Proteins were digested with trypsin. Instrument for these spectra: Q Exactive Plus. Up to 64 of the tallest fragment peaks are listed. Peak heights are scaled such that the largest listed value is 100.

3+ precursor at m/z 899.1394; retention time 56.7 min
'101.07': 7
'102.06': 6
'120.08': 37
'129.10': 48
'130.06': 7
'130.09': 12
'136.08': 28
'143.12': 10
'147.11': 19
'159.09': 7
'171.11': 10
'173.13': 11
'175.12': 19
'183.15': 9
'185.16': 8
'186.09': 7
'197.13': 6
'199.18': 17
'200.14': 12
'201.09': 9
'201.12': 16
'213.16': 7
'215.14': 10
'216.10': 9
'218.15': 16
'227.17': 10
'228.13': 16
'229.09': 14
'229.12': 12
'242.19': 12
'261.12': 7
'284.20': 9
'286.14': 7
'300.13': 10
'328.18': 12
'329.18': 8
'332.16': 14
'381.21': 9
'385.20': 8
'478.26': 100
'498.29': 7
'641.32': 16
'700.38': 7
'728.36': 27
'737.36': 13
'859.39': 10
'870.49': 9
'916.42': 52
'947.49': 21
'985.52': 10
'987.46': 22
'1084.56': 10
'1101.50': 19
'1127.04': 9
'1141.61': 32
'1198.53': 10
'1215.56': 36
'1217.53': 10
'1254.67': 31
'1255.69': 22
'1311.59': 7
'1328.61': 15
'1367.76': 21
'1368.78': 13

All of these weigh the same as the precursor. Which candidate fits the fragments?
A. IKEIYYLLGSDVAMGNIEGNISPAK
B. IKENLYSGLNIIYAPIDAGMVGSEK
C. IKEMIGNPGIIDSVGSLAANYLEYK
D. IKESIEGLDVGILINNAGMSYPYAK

IKESIEGLDVGILINNAGMSYPYAK, listed as D.

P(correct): 99%
Labelled peaks:
- 102.06: E immonium
- 129.10: y1-H2O
- 130.09: y1-NH3
- 136.08: Y immonium
- 143.12: internal-GL-CO
- 147.11: y1
- 171.11: internal-GL
- 186.09: internal-NA
- 199.18: internal-IL-CO
- 200.14: y2-H2O
- 201.12: y2-NH3
- 218.15: y2
- 227.17: internal-IL
- 228.13: internal-IN
- 229.09: internal-NN
- 229.12: internal-LD
- 242.19: b2
- 261.12: internal-YP
- 284.20: internal-GIL
- 286.14: internal-GLD
- 300.13: internal-NNA
- 328.18: internal-LDV
- 332.16: internal-PYA
- 381.21: y3
- 385.20: internal-GLDV
- 478.26: y4
- 641.32: y5
- 700.38: b6
- 728.36: y6
- 859.39: y7
- 870.49: b8
- 916.42: y8
- 985.52: b9
- 987.46: y9
- 1101.50: y10
- 1141.61: b11
- 1198.53: y11-NH3
- 1215.56: y11
- 1254.67: b12
- 1311.59: y12-NH3
- 1328.61: y12
- 1367.76: b13